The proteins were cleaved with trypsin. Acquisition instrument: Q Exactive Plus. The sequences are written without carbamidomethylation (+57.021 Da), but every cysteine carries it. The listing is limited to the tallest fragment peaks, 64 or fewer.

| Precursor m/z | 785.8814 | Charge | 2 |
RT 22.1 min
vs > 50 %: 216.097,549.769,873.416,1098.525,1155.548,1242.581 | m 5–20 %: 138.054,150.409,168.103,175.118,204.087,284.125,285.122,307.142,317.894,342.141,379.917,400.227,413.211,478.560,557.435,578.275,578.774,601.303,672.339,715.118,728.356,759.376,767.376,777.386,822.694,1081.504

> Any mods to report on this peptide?
No, none to report.

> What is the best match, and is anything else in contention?
SGALSGPGANSASGGPQR
Conf.: 0.99

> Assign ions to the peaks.
* 1098.525 = y12
* 1155.548 = y13
* 216.097 = b3
* 1242.581 = y14
* 549.769 = y12^2+
* 873.416 = y9
* 759.376 = y8
* 601.303 = y6
* 672.339 = y7
* 578.774 = y13^2+ isotope
* 400.227 = y3
* 578.275 = y13^2+
* 1081.504 = y12-17
* 175.118 = y1

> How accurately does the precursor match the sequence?
The m/z calculates to 785.8820, so the error is -0.8 ppm.

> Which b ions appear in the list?
b3.

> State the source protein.
Zinc finger (CCCH type) motif-containing protein (TGGT1_309200, S7USU6), residues 156 to 173.